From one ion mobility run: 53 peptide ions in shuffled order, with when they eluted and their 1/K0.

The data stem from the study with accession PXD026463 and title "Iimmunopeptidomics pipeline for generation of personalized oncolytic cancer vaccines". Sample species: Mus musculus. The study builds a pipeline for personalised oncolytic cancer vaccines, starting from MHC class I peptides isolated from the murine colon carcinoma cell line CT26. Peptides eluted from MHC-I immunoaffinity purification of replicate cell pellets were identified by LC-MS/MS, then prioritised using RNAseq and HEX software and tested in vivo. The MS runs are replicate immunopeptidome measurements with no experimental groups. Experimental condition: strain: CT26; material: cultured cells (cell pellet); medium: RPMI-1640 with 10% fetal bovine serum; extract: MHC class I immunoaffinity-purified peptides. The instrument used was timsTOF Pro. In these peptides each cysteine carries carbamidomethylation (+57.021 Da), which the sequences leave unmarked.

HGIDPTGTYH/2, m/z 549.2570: 11.2 min, 1/K0 0.908
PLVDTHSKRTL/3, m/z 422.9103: 14.2 min, 1/K0 0.804
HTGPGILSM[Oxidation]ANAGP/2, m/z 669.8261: 15.9 min, 1/K0 0.994
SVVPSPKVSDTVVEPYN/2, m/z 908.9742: 19.8 min, 1/K0 1.139
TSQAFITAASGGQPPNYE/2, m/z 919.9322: 20.7 min, 1/K0 1.151
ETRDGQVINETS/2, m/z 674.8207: 12.2 min, 1/K0 0.963
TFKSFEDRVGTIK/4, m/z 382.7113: 14.6 min, 1/K0 0.780
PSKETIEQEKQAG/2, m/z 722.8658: 12.3 min, 1/K0 1.017
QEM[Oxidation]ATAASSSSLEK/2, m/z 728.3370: 10.1 min, 1/K0 1.012
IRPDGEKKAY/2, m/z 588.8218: 10.4 min, 1/K0 0.930
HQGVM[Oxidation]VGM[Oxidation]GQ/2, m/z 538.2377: 8.0 min, 1/K0 0.848
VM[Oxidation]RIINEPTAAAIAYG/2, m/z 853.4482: 20.4 min, 1/K0 1.118
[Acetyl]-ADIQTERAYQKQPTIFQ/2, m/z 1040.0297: 20.5 min, 1/K0 1.273
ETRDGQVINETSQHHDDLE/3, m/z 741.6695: 12.8 min, 1/K0 0.957
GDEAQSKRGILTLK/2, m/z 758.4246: 13.8 min, 1/K0 1.077
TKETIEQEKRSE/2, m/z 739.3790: 10.8 min, 1/K0 1.028
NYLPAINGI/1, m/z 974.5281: 26.0 min, 1/K0 1.163
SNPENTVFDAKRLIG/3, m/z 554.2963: 20.3 min, 1/K0 0.841
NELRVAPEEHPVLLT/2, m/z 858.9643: 19.4 min, 1/K0 1.113
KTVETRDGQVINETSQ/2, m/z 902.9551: 10.4 min, 1/K0 1.114
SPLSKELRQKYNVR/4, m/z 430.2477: 11.3 min, 1/K0 0.781
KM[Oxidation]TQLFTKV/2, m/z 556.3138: 12.5 min, 1/K0 0.917
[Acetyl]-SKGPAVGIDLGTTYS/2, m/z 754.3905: 23.7 min, 1/K0 1.035
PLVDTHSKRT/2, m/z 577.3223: 11.1 min, 1/K0 0.932
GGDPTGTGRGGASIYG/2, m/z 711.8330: 12.9 min, 1/K0 0.986
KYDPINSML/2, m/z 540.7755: 20.5 min, 1/K0 0.873
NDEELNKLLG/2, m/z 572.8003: 20.2 min, 1/K0 0.899
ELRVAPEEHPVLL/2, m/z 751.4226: 20.2 min, 1/K0 1.048
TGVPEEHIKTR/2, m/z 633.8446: 9.4 min, 1/K0 0.979
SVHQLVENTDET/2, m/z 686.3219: 12.9 min, 1/K0 0.987
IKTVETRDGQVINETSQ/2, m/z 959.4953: 12.4 min, 1/K0 1.165
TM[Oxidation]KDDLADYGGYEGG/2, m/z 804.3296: 17.1 min, 1/K0 1.041
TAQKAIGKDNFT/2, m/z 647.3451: 10.2 min, 1/K0 0.977
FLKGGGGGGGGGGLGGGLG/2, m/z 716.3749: 16.2 min, 1/K0 1.010
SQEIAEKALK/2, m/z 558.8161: 10.0 min, 1/K0 0.940
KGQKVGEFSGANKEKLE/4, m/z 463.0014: 9.6 min, 1/K0 0.839
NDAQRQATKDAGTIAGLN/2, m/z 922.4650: 14.2 min, 1/K0 1.158
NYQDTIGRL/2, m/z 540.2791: 17.2 min, 1/K0 0.893
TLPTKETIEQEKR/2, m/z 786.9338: 10.4 min, 1/K0 1.090
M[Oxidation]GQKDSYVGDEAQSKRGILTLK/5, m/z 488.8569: 13.8 min, 1/K0 0.859
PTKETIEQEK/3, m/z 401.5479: 11.6 min, 1/K0 0.766
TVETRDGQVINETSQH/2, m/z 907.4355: 11.0 min, 1/K0 1.131
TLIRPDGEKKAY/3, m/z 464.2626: 10.4 min, 1/K0 0.856
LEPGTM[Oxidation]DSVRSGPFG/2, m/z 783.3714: 17.1 min, 1/K0 1.068
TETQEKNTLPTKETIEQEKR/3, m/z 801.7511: 10.6 min, 1/K0 0.966
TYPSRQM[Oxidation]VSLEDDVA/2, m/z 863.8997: 17.0 min, 1/K0 1.067
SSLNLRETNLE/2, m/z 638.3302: 16.5 min, 1/K0 0.948
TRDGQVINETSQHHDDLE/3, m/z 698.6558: 11.2 min, 1/K0 0.924
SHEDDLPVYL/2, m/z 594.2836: 22.8 min, 1/K0 0.922
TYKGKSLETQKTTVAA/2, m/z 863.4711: 9.5 min, 1/K0 1.115
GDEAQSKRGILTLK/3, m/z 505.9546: 13.8 min, 1/K0 0.847
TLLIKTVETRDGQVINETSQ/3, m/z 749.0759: 19.6 min, 1/K0 0.906
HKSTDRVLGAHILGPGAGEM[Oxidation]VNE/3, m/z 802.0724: 16.5 min, 1/K0 0.979